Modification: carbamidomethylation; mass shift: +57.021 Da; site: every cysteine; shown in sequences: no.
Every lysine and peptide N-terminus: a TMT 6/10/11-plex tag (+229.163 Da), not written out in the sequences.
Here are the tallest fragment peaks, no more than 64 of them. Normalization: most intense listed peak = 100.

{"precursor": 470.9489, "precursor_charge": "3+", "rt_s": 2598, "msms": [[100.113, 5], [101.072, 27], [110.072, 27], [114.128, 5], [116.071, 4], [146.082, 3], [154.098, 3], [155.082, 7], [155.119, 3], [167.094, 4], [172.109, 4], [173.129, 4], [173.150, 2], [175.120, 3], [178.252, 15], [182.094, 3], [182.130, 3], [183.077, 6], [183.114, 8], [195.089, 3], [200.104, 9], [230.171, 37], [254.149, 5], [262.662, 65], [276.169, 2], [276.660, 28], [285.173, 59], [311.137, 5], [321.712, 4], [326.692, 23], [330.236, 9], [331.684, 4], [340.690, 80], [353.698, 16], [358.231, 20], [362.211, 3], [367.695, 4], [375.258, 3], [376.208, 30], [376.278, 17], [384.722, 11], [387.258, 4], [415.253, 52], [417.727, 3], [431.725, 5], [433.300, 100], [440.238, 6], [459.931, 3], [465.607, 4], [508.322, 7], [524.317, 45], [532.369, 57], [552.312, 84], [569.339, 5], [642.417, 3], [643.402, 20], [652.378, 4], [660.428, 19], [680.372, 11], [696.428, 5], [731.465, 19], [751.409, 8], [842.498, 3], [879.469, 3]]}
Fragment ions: [(101.072, "Imm-Q"), (110.072, "Imm-H"), (167.094, "int GH-28"), (172.109, "int QA-28"), (195.089, "int GH"), (200.104, "int QA"), (230.171, "cleaved tag"), (276.660, "b3^2"), (330.236, "a1"), (331.684, "b4-18^2"), (340.690, "b4^2"), (358.231, "b1"), (367.695, "b5-17^2"), (376.208, "b5^2"), (376.278, "y1"), (387.258, "a2"), (415.253, "b2"), (431.725, "b6-17^2"), (433.300, "y2"), (440.238, "b6^2"), (524.317, "a3"), (532.369, "y3"), (552.312, "b3"), (642.417, "y4-18"), (643.402, "y4-17"), (652.378, "a4"), (660.428, "y4"), (680.372, "b4"), (731.465, "y5"), (751.409, "b5"), (842.498, "y6-17"), (879.469, "b6")]
Likeliest peptide: QGHQAQVGK
ID confidence: confident
Modified residues: only the fixed ones | Formula: C55[13C]8H105N17[15N]2O17 | Mass error: +7.3 ppm | Cleavages seen: 8 of 8 | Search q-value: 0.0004 | From protein: DUF1848 domain-containing protein (Dhaf_2328, B8FTC5) | Protein's organism: Desulfitobacterium hafniense | Neutral mass: 1409.825 Da

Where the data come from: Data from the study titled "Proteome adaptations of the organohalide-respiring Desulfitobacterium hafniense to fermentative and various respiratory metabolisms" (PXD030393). The specimen is from Desulfitobacterium hafniense DCB-2. Digestion enzyme: trypsin. These are HCD spectra acquired on Orbitrap Fusion Lumos.